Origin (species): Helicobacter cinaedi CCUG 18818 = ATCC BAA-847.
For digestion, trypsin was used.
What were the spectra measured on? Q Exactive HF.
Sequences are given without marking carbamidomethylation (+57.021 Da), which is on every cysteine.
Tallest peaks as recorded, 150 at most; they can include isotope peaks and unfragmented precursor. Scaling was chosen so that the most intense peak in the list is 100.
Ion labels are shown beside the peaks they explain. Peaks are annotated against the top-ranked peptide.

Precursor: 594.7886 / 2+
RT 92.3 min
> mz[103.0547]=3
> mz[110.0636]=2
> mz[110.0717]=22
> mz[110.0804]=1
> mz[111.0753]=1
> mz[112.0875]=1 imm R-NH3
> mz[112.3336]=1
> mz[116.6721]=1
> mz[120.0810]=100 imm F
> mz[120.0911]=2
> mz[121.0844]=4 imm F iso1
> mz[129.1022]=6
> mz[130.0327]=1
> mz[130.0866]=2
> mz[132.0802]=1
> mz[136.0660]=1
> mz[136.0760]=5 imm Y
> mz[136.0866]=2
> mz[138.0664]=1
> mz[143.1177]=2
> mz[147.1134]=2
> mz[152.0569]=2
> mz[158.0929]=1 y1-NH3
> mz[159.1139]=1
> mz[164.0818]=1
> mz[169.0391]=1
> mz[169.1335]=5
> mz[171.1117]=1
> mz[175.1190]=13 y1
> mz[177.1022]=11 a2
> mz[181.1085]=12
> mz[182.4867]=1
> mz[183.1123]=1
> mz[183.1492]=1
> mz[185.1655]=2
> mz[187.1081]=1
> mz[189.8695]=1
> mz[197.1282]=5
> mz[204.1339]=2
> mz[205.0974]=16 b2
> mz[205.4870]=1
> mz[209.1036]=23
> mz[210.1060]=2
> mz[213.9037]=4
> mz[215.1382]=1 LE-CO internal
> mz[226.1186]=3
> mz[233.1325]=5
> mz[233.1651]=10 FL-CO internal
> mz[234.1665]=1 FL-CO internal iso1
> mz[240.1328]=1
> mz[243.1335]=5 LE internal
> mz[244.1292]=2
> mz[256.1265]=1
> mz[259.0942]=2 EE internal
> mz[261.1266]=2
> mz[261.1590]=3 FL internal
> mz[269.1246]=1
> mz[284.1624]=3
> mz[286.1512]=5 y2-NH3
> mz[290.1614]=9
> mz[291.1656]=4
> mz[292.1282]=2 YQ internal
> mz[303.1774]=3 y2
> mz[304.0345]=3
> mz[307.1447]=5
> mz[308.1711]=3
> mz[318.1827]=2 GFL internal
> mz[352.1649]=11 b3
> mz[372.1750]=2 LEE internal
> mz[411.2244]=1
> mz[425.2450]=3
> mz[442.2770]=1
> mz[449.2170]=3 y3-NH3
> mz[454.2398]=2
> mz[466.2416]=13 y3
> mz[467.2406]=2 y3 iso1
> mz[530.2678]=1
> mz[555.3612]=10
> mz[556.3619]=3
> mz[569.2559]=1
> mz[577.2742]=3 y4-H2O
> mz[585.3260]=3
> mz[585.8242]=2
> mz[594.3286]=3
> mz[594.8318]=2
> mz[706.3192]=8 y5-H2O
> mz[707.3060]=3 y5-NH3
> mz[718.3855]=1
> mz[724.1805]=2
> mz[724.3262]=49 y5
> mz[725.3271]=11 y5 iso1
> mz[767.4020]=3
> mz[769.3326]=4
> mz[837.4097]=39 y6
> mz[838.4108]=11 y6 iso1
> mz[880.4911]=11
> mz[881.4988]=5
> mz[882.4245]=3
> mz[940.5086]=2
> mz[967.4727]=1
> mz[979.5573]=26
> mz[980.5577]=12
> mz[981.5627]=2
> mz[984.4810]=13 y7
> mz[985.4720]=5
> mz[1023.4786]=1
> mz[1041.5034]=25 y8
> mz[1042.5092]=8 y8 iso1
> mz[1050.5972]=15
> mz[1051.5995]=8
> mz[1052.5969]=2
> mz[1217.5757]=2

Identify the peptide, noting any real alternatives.
FGFLEEYQR
Match probability: 99%
Probably co-isolated: M[Oxidation]LSPVIDKLAEDYSGK/3 at m/z 594.64, with y1 147.1134, y2 204.1339, b2 261.1266, y3 291.1656, y5 569.2559, y7 769.3326, y8 882.4245